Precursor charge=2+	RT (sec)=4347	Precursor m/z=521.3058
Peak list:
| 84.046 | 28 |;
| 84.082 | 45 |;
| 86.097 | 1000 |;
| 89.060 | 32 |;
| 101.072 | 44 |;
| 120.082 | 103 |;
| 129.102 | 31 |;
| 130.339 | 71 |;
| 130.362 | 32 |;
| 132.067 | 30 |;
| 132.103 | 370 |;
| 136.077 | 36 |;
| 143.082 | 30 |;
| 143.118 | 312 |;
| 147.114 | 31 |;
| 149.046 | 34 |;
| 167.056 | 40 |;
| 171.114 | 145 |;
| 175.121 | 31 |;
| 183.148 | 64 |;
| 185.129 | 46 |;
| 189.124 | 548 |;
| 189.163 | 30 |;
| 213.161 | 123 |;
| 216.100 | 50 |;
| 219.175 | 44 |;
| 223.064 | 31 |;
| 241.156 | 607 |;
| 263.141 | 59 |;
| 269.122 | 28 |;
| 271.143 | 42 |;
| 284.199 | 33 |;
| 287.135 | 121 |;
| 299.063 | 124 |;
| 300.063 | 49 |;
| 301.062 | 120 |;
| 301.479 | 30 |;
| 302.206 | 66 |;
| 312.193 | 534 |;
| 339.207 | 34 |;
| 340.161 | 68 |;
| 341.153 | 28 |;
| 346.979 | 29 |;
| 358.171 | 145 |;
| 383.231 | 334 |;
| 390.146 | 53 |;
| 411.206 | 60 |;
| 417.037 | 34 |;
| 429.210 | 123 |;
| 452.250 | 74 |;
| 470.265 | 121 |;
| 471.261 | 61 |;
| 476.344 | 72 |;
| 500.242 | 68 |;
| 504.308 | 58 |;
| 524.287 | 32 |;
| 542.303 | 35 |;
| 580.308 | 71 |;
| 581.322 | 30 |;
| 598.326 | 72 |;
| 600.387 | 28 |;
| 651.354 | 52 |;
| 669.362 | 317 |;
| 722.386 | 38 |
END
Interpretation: (+27.99)-LVAASQAALGL
Confidence: 90%
PTMs: formylation on the N-terminus
Formula: C46H80N12O15
Theoretical neutral mass: 1040.5866 Da
Mass error: +10.0 ppm
Share of listed intensity explained: 69%
Bond coverage: 9 of 10
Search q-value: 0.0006
Protein: Albumin (ALB, P02768)
Position in protein: 599-609
Stretches of unproven order: L1-V2
Fragment annotation:
| m/z | ion |
|---|---|
| 84.046 | Q-NH3 immonium |
| 86.097 | L/I immonium |
| 101.072 | Q immonium |
| 132.103 | y1 |
| 143.082 | AA internal |
| 171.114 | y2-H2O |
| 185.129 | AL internal |
| 189.124 | y2 |
| 213.161 | a2 |
| 216.100 | SQ internal |
| 241.156 | b2 |
| 271.143 | QAA internal |
| 284.199 | a3 |
| 287.135 | ASQ internal |
| 302.206 | y3 |
| 312.193 | b3 |
| 358.171 | AASQ internal |
| 383.231 | b4 |
| 452.250 | b5-H2O |
| 470.265 | b5 |
| 580.308 | b6-H2O |
| 598.326 | b6 |
| 651.354 | b7-H2O |
| 669.362 | b7 |
| 722.386 | b8-H2O |

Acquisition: The biological material was derived from Homo sapiens. Experimental condition: material: kidney biopsy, formalin-fixed paraffin-embedded; clinical group: focal segmental glomerulosclerosis (children). Protease for the digest: trypsin. Setup: Q Exactive HF, HCD.